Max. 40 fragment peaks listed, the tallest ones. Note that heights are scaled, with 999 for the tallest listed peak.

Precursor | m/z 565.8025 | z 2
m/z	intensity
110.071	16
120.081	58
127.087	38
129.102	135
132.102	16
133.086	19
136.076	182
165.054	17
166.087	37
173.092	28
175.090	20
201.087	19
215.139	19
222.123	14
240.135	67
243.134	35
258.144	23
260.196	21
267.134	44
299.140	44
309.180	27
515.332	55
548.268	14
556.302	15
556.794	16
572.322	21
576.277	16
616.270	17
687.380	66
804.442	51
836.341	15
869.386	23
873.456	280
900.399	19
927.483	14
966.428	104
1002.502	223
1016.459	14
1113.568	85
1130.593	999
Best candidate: KEWGDGIRGL (prob. 0.99)
Molecular formula: C50H79N15O15
Calculated monoisotopic mass: 1129.5880 Da
Explained intensity: 60%
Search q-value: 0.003
Neutral mass: 1129.590 Da
Fragment ions: y1 = 132.102, b2-H2O = 240.135, b2 = 258.144, y5 = 515.332, parent-H2O^2+ = 556.794, b5 = 616.270, y7 = 687.380, y8 = 873.456, y9 = 1002.502, parent = 1130.593

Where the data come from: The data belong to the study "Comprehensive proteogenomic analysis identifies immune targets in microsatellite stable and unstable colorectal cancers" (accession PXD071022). Species: Homo sapiens. Experimental condition: material: primary tumor tissue (large intestine); clinical group: colorectal adenocarcinoma; extract: HLA class I peptides (W6/32 immunoprecipitation). No digest: the peptides were measured without adding a protease. Instrument for these spectra: Orbitrap Ascend.